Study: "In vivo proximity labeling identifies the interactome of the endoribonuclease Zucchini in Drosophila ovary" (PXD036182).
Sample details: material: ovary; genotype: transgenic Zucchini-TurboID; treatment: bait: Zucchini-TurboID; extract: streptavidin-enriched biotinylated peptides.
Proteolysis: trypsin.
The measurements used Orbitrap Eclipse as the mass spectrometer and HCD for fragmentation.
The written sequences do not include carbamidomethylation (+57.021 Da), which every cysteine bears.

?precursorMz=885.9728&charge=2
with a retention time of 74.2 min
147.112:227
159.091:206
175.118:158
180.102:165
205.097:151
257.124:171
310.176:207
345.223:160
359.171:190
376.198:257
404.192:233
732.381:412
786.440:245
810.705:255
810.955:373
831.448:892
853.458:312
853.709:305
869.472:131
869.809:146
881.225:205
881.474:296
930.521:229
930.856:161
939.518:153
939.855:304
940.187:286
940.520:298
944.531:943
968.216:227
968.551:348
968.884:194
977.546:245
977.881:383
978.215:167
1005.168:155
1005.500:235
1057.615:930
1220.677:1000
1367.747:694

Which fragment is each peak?
175.118: y1 +R
345.223: y3 +GL
732.381: y6 +CQV
831.448: y7 +V
944.531: y8 +I
1057.615: y9 +L
1220.677: y10 +Y
1367.747: y11 +F
205.097: b2 +FG
404.192: b5 +AGA
376.198: a5
257.124: internal GAGA

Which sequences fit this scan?
FGAGAFYLIVCQVGLR (confidence 0.99)